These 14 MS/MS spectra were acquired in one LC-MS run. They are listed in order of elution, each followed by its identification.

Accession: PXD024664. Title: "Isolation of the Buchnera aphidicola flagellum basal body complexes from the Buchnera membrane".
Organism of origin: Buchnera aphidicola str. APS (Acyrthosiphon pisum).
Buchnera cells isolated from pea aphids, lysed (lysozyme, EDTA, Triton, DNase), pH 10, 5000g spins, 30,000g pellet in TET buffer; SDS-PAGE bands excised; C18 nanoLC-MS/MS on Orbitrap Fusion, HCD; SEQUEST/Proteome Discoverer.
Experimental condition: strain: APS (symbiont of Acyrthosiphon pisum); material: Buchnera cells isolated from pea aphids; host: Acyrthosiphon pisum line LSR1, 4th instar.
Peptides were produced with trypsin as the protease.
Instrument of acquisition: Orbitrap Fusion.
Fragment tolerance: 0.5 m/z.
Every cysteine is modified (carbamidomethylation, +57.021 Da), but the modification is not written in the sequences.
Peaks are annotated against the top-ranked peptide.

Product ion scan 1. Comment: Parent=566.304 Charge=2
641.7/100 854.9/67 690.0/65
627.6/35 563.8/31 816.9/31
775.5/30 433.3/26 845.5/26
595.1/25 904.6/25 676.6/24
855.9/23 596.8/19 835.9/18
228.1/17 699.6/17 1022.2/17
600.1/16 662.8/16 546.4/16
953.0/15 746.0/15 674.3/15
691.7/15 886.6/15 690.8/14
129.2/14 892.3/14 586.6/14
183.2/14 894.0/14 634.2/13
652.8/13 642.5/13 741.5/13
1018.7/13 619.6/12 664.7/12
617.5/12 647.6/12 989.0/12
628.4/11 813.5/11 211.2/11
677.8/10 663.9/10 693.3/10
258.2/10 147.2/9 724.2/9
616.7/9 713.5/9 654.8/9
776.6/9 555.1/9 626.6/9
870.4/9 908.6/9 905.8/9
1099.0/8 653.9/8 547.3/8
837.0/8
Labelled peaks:
y1 147.2
y4 433.3
y5 546.4
y6 674.3
y7 775.5
y8 904.6
y9 1018.7
b2 228.1
y1-H2O 129.2
y2-NH3 258.2
b2-NH3 211.2
y7 13C 776.6
Candidate peptides:
#1 LNETQIGTQK 90%
Precursor neutral mass: 1130.593 Da

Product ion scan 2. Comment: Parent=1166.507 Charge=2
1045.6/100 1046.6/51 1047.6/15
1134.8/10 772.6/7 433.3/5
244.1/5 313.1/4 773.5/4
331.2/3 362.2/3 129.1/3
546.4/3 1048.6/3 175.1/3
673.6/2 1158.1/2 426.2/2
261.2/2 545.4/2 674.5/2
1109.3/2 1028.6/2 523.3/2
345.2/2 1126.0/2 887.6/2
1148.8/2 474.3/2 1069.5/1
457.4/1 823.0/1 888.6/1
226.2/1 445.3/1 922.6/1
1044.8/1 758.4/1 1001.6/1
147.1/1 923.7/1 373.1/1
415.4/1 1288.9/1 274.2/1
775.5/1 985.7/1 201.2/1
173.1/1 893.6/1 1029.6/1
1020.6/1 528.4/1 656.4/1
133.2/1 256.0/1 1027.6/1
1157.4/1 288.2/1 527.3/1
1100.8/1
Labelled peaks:
y2 261.2
y3 362.2
y4 433.3
y5 546.4
b2 244.1
b3 331.2
y1-H2O 129.1
b3-H2O 313.1
b4-H2O 426.2
Candidate peptides:
#1 DQSIEDM(+15.99)ADKNYMNDIATNK 85%
#2 DQSIEDMADKNYM(+15.99)NDIATNK 5%
The peaks do not settle the modification site.
Precursor neutral mass: 2330.999 Da

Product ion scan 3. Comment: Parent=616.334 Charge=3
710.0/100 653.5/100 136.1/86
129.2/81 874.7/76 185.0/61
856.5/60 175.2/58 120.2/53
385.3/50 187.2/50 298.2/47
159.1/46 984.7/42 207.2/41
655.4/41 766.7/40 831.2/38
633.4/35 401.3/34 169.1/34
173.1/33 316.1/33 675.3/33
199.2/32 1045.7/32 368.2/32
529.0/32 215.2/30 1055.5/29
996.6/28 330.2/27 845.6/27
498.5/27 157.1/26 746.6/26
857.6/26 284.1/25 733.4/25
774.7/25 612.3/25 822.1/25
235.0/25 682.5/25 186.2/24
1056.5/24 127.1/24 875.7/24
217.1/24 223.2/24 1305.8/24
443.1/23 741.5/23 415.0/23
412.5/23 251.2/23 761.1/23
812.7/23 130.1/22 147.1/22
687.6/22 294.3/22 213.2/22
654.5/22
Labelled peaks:
y1 175.2
y3 385.3
y4 498.5
y6 741.5
y7 856.5
y8 984.7
y9 1055.5
y11 1305.8
y11++ 653.5
y12++ 710.0
y13++ 766.7
y14++ 831.2
y15++ 874.7
b2 187.2
b3 316.1
b4++ 215.2
b12++ 675.3
y1-H2O 157.1
y14-H2O++ 822.1
b2-H2O 169.1
b3-H2O 298.2
a2 159.1
immonium Y 136.1
y7 13C 857.6
y9 13C 1056.5
Candidate peptides:
#1 VSEIISYAKDENIPIR 99%
Precursor neutral mass: 1845.980 Da

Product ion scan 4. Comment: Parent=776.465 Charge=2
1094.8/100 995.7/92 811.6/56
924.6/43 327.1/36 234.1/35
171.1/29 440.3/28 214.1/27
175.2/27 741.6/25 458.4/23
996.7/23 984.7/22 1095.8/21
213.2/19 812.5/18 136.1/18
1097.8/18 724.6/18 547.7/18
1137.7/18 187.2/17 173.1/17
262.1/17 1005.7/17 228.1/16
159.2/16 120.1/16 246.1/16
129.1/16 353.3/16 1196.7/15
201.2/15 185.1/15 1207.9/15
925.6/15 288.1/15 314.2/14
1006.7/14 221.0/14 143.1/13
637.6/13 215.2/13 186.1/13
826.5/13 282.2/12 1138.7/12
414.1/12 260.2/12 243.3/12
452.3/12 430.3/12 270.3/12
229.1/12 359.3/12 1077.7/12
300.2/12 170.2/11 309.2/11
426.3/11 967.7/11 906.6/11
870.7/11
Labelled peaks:
y1 175.2
y2 288.1
y5 637.6
y6 724.6
y7 811.6
y8 924.6
y9 995.7
y10 1094.8
y11 1207.9
b2 171.1
b5 458.4
b8 741.6
y2-H2O 270.3
y8-H2O 906.6
y10-NH3 1077.7
b4-H2O 327.1
b5-H2O 440.3
a2 143.1
a5 430.3
y7 13C 812.5
y8 13C 925.6
y10 13C 1095.8
Candidate peptides:
#1 VASSIVAISSVHLLR 99%
Precursor neutral mass: 1550.915 Da

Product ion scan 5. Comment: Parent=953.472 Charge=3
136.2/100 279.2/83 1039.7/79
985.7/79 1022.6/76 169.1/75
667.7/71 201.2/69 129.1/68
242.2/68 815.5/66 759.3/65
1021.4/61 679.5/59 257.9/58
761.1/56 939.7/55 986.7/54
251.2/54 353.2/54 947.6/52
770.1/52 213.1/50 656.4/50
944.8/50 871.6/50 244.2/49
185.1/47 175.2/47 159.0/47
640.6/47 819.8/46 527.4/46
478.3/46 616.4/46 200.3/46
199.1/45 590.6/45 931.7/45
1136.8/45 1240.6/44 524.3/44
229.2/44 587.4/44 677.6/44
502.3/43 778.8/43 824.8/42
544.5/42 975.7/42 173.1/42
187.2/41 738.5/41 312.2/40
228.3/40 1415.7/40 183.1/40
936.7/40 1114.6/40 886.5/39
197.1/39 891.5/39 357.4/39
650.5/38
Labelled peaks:
y2 244.2
y4 478.3
y9 985.7
y20++ 1136.8
b2 201.2
b5 587.4
a2 173.1
y7 or b7 815.5
y18++ or b18++ 1022.6
precursor-H2O+++ 947.6
immonium Y 136.2
y9 13C 986.7
Candidate peptides:
#1 LSEEQIDNFRQEVDGIGLSSYPHPK 90%
Precursor neutral mass: 2857.394 Da

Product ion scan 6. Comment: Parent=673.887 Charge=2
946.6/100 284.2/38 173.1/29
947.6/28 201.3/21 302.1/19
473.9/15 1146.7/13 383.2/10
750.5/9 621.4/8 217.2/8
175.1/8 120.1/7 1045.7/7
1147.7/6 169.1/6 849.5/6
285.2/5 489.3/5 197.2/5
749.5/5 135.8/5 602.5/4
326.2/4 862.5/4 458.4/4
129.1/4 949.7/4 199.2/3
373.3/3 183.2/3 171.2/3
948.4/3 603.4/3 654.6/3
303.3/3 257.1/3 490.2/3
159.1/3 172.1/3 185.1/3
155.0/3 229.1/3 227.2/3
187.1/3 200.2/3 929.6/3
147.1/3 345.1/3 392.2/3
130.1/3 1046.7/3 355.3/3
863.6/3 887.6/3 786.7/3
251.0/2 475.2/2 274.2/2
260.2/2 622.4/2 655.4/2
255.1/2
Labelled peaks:
y1 175.1
y3 345.1
y4 458.4
y5 621.4
y6 750.5
y7 849.5
y8 946.6
y8++ 473.9
y9 1045.7
y10 1146.7
b2 201.3
b3 302.1
y8-NH3 929.6
b2-H2O 183.2
b3-H2O 284.2
b4-H2O 383.2
a2 173.1
a3 274.2
a4 373.3
y5 13C 622.4
y8 13C 947.6
y9 13C 1046.7
y10 13C 1147.7
Candidate peptides:
#1 SITVPVEYILGR 99%
Precursor neutral mass: 1345.759 Da

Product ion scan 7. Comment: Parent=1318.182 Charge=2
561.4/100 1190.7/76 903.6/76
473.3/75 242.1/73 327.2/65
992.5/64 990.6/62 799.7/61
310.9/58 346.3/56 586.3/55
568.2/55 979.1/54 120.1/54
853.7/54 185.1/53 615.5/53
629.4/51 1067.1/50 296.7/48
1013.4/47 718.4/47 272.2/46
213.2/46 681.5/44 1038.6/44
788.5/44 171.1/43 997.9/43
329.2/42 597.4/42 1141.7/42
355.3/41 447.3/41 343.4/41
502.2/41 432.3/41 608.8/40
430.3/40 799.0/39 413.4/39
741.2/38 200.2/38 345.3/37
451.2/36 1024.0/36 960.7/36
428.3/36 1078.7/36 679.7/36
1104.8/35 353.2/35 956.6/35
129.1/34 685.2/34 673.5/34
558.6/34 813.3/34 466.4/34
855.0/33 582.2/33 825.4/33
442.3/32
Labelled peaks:
y3 346.3
y4 447.3
y5 561.4
y7 788.5
y8 903.6
y9 990.6
y11 1190.7
y16++ 853.7
b2 171.1
b3 242.1
b4 355.3
b5 442.3
b7 586.3
b8-H2O 681.5
immonium F 120.1
Candidate peptides:
#1 IGAISSGISGSGPTIFSISDNINTAQK 99%
Precursor neutral mass: 2634.349 Da

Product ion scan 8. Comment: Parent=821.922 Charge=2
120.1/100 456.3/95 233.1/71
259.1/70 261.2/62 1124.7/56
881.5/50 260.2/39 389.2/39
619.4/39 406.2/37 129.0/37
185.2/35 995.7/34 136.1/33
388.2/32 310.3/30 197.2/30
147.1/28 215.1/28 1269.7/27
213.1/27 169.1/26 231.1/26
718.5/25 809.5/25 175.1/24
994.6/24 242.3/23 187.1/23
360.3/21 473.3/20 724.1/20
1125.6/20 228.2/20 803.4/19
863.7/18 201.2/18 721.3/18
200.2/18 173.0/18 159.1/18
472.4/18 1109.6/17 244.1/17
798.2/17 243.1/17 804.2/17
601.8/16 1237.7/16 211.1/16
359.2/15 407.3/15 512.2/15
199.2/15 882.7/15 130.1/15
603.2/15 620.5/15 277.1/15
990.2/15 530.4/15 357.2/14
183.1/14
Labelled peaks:
y1 147.1
y3 359.2
y4 456.3
y5 619.4
y6 718.5
y7 881.5
y8 995.7
y9 1124.7
y10 1237.7
b2 259.1
b3 406.2
y1-H2O 129.0
y2-H2O 242.3
b3-H2O 388.2
a2 231.1
immonium F 120.1
immonium Y 136.1
y5 13C 620.5
y9 13C 1125.6
Candidate peptides:
#1 EEFIENYVYPVLK 99%
Precursor neutral mass: 1641.829 Da

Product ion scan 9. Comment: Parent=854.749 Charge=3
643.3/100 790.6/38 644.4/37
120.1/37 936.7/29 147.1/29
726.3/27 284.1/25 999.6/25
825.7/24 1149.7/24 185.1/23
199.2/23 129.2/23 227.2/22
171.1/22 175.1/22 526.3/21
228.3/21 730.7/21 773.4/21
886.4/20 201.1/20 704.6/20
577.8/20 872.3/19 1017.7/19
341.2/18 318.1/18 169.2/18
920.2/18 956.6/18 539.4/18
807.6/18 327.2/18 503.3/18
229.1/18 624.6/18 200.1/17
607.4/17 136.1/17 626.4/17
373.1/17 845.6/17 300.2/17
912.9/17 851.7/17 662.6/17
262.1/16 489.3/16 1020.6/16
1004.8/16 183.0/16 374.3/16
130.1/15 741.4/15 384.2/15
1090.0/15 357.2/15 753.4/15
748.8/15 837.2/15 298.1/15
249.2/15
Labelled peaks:
y1 147.1
y4 489.3
y6 643.3
y7 790.6
y9 1020.6
y10 1149.7
b3 318.1
b10 1017.7
y1-H2O 129.2
y6-NH3 626.4
b2-H2O 185.1
b3-H2O 300.2
b10-H2O 999.6
a2 175.1
y14++ or y7-NH3 773.4
y6 13C 644.4
Candidate peptides:
#1 TTDVTGSIELPEGIEMVM(+15.99)PGDNIK 85%
Precursor neutral mass: 2561.225 Da

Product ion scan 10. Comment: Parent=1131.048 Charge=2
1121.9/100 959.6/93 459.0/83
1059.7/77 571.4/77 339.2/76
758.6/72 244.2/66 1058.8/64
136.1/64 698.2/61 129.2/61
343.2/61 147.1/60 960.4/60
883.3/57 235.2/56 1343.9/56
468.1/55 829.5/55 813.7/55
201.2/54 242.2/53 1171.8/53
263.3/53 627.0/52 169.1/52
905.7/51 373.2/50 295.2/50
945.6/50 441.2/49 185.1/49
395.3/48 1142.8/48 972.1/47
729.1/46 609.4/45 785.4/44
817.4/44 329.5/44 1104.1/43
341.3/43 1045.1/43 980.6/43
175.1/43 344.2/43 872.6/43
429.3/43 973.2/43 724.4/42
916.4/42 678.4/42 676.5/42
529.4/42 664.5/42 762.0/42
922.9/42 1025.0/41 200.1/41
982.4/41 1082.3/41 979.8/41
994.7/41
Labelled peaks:
y1 147.1
y3 343.2
y5 571.4
y7 785.4
y8 872.6
y9 959.6
y10 1058.8
y11 1171.8
y13 1343.9
y21++ 1045.1
y1-H2O 129.2
b4-H2O 339.2
b8-H2O 609.4
a3 242.2
precursor-H2O++ 1121.9
y9 13C 960.4
Candidate peptides:
#1 DGPSAGAAMCTAIVSSLTNNPVK 99%
Precursor neutral mass: 2260.081 Da

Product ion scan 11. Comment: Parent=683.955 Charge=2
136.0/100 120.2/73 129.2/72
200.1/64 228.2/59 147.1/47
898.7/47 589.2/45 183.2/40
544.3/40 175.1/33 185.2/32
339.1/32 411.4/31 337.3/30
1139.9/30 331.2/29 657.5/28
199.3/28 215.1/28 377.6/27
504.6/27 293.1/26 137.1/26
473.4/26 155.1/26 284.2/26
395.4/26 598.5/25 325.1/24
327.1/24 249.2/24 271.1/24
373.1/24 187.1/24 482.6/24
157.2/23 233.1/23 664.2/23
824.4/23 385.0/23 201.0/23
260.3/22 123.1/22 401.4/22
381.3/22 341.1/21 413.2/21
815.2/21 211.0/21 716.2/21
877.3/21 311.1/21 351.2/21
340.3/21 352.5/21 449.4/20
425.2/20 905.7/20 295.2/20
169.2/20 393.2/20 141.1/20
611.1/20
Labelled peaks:
y1 147.1
y2 260.3
y8 898.7
y10 1139.9
b2 228.2
b3 341.1
b5 598.5
y1-H2O 129.2
a2 200.1
y4-NH3 or b7++ 413.2
Candidate peptides:
#1 NIIKEIILLGIK 98%
Precursor neutral mass: 1365.895 Da

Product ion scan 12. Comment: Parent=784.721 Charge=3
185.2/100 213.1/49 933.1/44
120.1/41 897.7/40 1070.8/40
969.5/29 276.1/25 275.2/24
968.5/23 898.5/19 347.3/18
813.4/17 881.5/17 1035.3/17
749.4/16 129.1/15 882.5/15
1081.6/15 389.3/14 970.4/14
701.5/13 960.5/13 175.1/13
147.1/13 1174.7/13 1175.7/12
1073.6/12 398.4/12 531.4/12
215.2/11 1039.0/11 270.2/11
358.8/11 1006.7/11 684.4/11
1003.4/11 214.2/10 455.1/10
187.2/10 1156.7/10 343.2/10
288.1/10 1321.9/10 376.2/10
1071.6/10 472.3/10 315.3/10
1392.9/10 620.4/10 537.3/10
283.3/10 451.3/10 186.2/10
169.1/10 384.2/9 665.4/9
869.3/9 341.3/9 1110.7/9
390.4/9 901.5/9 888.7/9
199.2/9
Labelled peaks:
y1 147.1
y2 275.2
y4 537.3
y5 684.4
y6 813.4
y8 1073.6
y9 1174.7
y16++ 897.7
y17++ 933.1
y18++ 1006.7
y19++ 1035.3
y20++ 1070.8
b2 213.1
b4 341.3
y1-H2O 129.1
a2 185.2
y7 or b11 960.5
immonium F 120.1
Candidate peptides:
#1 VIAGFAGGTADAFTLFEM(+15.99)FDKK 99%
Precursor neutral mass: 2351.141 Da

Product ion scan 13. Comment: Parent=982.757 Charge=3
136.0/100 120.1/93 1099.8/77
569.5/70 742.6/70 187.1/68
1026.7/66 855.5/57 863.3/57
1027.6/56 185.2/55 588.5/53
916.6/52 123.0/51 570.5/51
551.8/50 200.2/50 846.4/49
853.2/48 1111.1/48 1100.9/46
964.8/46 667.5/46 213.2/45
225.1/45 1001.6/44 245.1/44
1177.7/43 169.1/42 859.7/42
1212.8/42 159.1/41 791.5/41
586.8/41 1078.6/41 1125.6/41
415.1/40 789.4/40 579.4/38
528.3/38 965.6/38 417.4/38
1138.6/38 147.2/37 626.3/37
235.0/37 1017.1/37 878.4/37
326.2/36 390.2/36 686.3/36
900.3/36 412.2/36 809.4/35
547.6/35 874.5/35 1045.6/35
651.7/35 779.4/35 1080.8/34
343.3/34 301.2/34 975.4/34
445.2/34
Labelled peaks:
y1 147.2
y5 579.4
y6 742.6
y7 855.5
y9 1099.8
y10 1212.8
b2 301.2
immonium F 120.1
immonium Y 136.0
y9 13C 1100.9
Candidate peptides:
#1 HYMDEMGYNNSDYNIDELYTAFLK 90%
Precursor neutral mass: 2945.249 Da

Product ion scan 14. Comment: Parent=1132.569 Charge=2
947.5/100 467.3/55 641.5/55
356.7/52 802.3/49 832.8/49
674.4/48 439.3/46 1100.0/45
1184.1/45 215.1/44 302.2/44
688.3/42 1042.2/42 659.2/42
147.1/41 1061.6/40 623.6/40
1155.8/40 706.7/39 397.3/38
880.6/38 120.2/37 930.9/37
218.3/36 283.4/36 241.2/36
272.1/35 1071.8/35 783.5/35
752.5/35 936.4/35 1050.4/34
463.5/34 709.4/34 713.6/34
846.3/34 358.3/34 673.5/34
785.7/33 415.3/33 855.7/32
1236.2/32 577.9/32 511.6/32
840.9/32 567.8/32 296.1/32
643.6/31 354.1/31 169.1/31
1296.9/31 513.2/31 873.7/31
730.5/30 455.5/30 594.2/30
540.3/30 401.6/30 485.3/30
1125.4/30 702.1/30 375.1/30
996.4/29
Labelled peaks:
y1 147.1
y2 218.3
y4 463.5
y9 947.5
y12 1296.9
b4 415.3
b6 641.5
b3-H2O 296.1
b4-H2O 397.3
Candidate peptides:
#1 AIETLLIVDSMMGQDAINMAK 90%
Precursor neutral mass: 2263.123 Da